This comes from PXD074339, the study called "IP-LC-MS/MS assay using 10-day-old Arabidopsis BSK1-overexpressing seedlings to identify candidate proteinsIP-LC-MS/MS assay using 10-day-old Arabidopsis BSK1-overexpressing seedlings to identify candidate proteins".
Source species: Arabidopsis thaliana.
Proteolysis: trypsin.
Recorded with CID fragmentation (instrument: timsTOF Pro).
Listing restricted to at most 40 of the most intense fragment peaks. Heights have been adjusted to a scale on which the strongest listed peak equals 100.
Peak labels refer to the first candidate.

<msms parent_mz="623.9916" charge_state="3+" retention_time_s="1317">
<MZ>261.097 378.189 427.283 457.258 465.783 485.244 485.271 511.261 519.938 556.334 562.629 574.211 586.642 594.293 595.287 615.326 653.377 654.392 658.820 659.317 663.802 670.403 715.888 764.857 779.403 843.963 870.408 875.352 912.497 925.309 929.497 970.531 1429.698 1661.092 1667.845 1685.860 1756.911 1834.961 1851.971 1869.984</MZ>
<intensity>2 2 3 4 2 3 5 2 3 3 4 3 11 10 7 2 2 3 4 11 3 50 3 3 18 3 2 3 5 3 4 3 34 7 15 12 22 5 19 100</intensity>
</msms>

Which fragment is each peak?
  670.403 y5
  929.497 y8 +SGD
  594.293 y10 2+ +EE
  658.820 y11 2+ +E
  1429.698 y12 +L
  779.403 y13 2+ +K
  519.938 y13 3+
  1685.860 y14 +Q
  562.629 y14 3+
  1756.911 y15 +A
  427.283 y3-NH3
  556.334 y4-NH3
  653.377 y5-NH3
  1667.845 y14-H2O
  1869.984 p

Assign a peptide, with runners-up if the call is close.
#1 LAQKLEEESGDPELRR (secure)